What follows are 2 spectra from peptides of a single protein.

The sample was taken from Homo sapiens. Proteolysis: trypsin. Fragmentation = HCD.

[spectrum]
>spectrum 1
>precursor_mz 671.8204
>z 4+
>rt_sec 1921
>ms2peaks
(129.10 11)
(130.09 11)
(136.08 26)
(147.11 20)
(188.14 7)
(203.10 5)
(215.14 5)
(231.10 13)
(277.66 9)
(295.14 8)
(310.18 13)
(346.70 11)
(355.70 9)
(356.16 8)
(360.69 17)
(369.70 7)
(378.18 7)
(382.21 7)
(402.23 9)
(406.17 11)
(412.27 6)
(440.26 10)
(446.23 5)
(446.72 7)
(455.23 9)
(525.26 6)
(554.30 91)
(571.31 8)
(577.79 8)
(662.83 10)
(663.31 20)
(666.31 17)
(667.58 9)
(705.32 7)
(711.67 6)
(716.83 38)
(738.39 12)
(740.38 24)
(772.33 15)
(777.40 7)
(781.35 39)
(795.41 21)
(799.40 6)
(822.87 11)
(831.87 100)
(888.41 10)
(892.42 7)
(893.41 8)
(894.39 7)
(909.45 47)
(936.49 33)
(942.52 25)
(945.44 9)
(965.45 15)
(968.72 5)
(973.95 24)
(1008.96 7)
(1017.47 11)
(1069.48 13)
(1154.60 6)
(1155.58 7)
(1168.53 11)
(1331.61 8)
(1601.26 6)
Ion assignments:
* 147.11 = y1
* 310.18 = y2
* 1069.48 = y9
* 1168.53 = y10
* 1331.61 = y11
* 666.31 = y11 2+
* 716.83 = y12 2+
* 781.35 = y13 2+
* 831.87 = y14 2+
* 888.41 = y15 2+
* 945.44 = y16 2+
* 973.95 = y17 2+
* 1017.47 = y18 2+
* 440.26 = b4
* 554.30 = b5
* 277.66 = b5 2+
* 738.39 = b7
* 369.70 = b7 2+
* 795.41 = b8
* 909.45 = b9
* 455.23 = b9 2+
* 129.10 = y1-H2O
* 130.09 = y1-NH3
* 772.33 = y13-H2O 2+
* 822.87 = y14-H2O 2+
* 965.45 = y17-NH3 2+
* 1008.96 = y18-NH3 2+
* 360.69 = b7-H2O 2+
* 777.40 = b8-H2O
* 892.42 = b9-NH3
* 446.23 = b9-H2O 2+
* 446.72 = b9-NH3 2+
* 799.40 = b15-H2O 2+
* 412.27 = a4
* 667.58 = parent-NH3 4+
* 203.10 = internal TE-CO
* 215.14 = internal LT
* 231.10 = internal TE
* 356.16 = internal NPSG
* 382.21 = internal VANP
* 136.08 = imm(Y)
Candidates, best first: {"(+42.01)-ARVANPSGNLTETYVQDRGDGMYK": "99%"}

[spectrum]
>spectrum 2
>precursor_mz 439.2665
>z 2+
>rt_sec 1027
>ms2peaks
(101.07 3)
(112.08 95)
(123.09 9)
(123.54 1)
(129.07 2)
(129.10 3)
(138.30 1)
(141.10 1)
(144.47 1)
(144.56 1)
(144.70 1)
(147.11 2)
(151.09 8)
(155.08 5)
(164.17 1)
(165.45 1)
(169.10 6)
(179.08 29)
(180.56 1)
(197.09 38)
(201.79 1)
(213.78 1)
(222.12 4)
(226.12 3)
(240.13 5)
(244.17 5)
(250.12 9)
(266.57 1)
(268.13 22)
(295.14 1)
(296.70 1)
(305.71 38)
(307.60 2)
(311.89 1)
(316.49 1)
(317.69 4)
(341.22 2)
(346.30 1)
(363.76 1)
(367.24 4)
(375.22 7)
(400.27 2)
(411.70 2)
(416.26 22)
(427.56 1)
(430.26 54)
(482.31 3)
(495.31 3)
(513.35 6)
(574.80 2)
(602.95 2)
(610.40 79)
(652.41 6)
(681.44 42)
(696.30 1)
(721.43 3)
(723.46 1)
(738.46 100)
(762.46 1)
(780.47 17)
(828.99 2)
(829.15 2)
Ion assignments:
* 147.11 = y1
* 244.17 = y2
* 400.27 = y3
* 513.35 = y4
* 610.40 = y5
* 305.71 = y5 2+
* 681.44 = y6
* 341.22 = y6 2+
* 738.46 = y7
* 197.09 = b2
* 268.13 = b3
* 317.69 = b6 2+
* 129.10 = y1-H2O
* 721.43 = y7-NH3
* 179.08 = b2-H2O
* 250.12 = b3-H2O
* 112.08 = a1
* 169.10 = a2
* 240.13 = a3
* 430.26 = parent-H2O 2+
* 101.07 = internal GA-CO
* 129.07 = internal GA
* 226.12 = internal GAP
* 367.24 = internal PLR
Candidates, best first: {"(+42.01)-PGAPLRPK": "99%"}

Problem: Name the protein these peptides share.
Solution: Filamin-A (FLNA, P21333).